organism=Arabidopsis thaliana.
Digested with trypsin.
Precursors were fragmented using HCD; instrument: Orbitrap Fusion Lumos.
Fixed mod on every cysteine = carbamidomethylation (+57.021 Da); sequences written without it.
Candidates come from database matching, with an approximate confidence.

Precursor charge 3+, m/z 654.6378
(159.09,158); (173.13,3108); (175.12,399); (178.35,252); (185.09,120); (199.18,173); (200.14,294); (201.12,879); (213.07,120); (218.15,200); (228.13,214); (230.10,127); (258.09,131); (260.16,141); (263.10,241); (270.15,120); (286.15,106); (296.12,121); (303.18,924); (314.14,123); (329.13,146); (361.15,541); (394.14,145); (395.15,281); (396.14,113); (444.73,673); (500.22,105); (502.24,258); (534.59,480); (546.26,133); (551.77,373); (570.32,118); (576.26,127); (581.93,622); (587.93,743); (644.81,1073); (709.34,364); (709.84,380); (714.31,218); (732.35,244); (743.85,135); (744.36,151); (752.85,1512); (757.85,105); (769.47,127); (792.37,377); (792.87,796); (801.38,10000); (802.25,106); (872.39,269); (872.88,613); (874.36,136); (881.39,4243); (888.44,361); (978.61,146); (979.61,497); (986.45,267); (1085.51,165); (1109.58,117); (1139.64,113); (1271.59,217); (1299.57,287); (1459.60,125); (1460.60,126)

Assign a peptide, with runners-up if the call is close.
SLCPSEWVDRWNEQR - 99%

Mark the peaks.
ion	m/z
imm. W	159.09
a_2	173.13
y_1	175.12
PS internal	185.09
b_2	201.12
CP-CO internal	230.10
CP internal	258.09
y_2-NH3	286.15
PSE-H2O internal	296.12
y_2	303.18
PSE internal	314.14
b_3	361.15
y_6++	444.73
PSEW internal	500.22
y_7++	502.24
y_12+++	534.59
y_4	546.26
y_8++	551.77
y_13+++	587.93
y_9++	644.81
y_10++	709.34
y_10++ isotope	709.84
PSEWVD internal	714.31
y_5	732.35
y_11-H2O++	743.85
y_11++	752.85
y_12-H2O++	792.37
y_12-NH3++	792.87
y_12++	801.38
y_13-H2O++	872.39
y_13-NH3++	872.88
y_13++	881.39
y_6	888.44
y_7-NH3	986.45
y_8-NH3	1085.51
y_9-NH3	1271.59